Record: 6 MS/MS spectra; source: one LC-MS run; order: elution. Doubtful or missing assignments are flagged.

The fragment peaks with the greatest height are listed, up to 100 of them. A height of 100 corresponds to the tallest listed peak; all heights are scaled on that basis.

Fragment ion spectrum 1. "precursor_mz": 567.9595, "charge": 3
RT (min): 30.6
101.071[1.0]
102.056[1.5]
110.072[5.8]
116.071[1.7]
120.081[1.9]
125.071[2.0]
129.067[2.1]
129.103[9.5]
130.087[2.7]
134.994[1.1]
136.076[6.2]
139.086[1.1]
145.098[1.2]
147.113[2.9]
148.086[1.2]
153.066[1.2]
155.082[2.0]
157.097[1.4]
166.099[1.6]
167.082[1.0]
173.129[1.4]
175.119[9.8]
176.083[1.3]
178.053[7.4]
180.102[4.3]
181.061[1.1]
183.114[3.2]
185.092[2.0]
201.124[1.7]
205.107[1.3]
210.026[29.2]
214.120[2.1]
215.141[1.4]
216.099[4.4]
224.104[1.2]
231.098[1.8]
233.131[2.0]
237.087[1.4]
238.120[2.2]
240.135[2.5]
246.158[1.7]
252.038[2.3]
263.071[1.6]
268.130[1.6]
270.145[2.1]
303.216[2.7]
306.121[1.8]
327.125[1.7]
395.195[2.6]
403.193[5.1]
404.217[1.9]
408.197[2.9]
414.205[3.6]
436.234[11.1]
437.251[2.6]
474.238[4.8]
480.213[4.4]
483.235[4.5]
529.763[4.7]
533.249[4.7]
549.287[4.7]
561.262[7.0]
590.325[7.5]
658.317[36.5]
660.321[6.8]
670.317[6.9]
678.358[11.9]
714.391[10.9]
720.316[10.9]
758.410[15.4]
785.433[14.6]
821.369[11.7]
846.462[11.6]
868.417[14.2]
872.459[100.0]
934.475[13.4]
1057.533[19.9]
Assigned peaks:
175.12	y1 +R
303.22	y2 +K
714.39	y6
785.43	y7 +A
872.46	y8 +S
1057.53	y10 +NA
129.07	b2 +AG
216.10	b3 +S
327.13	b4-H2O
101.07	a2
102.06	immonium E
Sequence: AGSELSVNASANAPEKR selected as M+1
Confidence: 99%

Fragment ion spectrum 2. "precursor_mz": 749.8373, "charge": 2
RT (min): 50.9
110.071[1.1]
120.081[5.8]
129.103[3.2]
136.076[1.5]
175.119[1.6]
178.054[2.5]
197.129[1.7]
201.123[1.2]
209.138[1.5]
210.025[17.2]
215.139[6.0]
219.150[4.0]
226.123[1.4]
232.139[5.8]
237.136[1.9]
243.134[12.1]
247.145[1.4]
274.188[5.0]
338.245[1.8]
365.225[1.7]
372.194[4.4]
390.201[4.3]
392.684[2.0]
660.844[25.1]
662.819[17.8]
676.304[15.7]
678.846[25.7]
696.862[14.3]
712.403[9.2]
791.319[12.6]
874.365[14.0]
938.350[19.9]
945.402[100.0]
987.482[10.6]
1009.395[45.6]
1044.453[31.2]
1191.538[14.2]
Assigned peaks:
175.12	y1 +R
232.14	y2 +G
676.30	y6
791.32	y7 +D
938.35	y8 +M(ox)
1009.40	y9 +A
243.13	b2 +EL
390.20	b3 +F
874.37	y8-CH4SO
945.40	y9-CH4SO
1191.54	y11-CH4SO
372.19	b3-H2O
215.14	a2
120.08	immonium F
Sequence: ELFVAM(ox)DTNNDGR selected as M+1
Confidence: 99%

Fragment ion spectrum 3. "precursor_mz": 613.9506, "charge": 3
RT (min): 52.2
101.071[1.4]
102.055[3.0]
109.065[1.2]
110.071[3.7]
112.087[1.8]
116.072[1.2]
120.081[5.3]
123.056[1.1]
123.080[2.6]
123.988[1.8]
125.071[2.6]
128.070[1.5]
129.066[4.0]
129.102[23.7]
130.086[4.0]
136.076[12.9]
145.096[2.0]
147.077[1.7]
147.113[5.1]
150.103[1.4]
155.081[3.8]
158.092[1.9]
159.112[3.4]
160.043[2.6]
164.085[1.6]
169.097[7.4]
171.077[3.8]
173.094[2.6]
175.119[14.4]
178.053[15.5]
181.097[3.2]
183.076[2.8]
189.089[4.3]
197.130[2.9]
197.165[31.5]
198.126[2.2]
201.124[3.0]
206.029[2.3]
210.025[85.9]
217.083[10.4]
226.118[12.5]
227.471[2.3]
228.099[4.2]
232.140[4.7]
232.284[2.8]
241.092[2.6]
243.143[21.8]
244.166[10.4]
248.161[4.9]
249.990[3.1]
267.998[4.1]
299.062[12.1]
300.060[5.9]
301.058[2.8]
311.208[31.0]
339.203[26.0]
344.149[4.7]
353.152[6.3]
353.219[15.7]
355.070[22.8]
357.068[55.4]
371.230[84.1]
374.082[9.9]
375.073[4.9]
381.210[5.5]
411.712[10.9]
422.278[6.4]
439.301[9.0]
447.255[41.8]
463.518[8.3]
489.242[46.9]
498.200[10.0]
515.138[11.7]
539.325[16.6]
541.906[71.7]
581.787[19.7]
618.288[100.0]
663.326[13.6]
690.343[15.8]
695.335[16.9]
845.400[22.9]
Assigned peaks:
175.12	y1 +R
232.14	y2 +G
181.10	y3++ +E
489.24	y5 +AG
618.29	y6 +E
845.40	y8 +NI
217.08	b2 +TD
158.09	y1-NH3
189.09	a2
102.06	immonium E
112.09	immonium R-NH3
120.08	immonium F
Sequence: TDVEKFC(cam)NNIEAGEGR selected as M+1
Confidence: 55%

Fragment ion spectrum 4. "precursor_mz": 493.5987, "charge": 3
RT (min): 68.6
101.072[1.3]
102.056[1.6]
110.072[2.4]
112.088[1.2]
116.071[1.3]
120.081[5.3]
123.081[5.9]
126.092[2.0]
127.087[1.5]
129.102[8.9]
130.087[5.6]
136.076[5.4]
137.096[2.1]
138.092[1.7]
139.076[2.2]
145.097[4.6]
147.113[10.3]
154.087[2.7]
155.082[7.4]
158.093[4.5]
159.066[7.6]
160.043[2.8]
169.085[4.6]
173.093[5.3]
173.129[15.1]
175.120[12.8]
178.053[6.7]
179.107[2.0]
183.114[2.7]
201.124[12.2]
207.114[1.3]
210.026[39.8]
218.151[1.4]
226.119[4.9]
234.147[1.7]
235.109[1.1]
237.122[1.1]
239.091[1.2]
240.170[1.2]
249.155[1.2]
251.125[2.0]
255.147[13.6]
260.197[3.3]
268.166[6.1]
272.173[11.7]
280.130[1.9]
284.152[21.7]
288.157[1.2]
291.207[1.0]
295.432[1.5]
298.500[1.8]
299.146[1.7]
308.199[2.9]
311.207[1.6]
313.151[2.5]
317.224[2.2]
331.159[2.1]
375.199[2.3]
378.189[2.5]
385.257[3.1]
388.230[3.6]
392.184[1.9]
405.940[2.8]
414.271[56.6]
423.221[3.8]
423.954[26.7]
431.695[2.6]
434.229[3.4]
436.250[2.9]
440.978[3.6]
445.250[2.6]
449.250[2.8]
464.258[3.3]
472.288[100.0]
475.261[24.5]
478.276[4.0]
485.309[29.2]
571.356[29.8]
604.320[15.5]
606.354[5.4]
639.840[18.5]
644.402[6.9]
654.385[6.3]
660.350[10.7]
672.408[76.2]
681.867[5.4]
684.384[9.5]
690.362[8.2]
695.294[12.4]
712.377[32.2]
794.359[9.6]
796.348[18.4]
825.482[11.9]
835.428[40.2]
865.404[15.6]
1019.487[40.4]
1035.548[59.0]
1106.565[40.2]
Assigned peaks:
147.11	y1 +K
260.20	y2 +I
414.27	y4 +PG
485.31	y5 +A
835.43	y8 +ND(na)V
1035.55	y10 +SI
604.32	y12++ +TA
639.84	y13++ +A
690.36	y14++ +T
201.12	b2 +VT
129.10	y1-H2O
130.09	y1-NH3
183.11	b2-H2O
173.13	a2
226.12	int. APG
268.17	int. VAP
331.16	int. ATAS
Sequence: VTATASINDVAPGIK and a sodium ion in place of a proton (+21.982 Da), position not fixed by the fragments
Confidence: 90%

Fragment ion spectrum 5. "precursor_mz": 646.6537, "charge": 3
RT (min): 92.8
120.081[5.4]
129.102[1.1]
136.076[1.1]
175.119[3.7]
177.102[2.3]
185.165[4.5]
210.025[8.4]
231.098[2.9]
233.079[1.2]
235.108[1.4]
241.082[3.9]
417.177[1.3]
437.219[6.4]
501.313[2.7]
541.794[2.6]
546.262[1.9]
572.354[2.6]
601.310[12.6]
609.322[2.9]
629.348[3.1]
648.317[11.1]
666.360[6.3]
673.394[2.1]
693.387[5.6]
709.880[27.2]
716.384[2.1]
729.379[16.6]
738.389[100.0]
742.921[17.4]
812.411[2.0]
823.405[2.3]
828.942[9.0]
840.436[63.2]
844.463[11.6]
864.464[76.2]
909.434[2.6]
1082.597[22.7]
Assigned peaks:
175.12	y1 +R
501.31	y4 +NVI
572.35	y5 +A
673.39	y6 +T
844.46	y8 +GN
666.36	y11++ +LW(diox)R
709.88	y12++ +S
738.39	y13++ +G
840.44	y15++ +GF
601.31	y10-NH3++
729.38	y13-H2O++
241.08	b2-H2O
231.10	a2
120.08	immonium F
Sequence: EEGFGSLW(diox)RGNTANVIR
Confidence: 85%

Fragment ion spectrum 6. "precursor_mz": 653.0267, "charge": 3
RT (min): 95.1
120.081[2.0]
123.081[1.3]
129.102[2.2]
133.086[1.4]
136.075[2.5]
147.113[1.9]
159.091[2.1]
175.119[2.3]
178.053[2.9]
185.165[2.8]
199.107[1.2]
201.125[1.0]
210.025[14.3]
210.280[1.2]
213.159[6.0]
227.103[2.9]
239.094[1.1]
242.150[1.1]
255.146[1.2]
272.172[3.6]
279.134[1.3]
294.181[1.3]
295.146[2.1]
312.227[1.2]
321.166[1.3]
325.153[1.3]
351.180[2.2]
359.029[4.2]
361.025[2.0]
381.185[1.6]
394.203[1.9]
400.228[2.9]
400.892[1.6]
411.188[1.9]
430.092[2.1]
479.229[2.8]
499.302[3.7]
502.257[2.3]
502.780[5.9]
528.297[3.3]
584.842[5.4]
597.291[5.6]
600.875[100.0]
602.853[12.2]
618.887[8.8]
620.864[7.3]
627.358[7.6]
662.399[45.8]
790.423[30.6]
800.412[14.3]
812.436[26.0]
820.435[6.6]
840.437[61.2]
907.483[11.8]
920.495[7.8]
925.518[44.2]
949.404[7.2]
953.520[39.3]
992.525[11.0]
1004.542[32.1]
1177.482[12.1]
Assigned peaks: no ion series assigned
Sequence: not identified

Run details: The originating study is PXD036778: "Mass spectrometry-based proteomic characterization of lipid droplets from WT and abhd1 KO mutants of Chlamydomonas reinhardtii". The sample was sourced from Chlamydomonas reinhardtii. Proteins were cut into peptides with trypsin. Instrument = Q Exactive HF.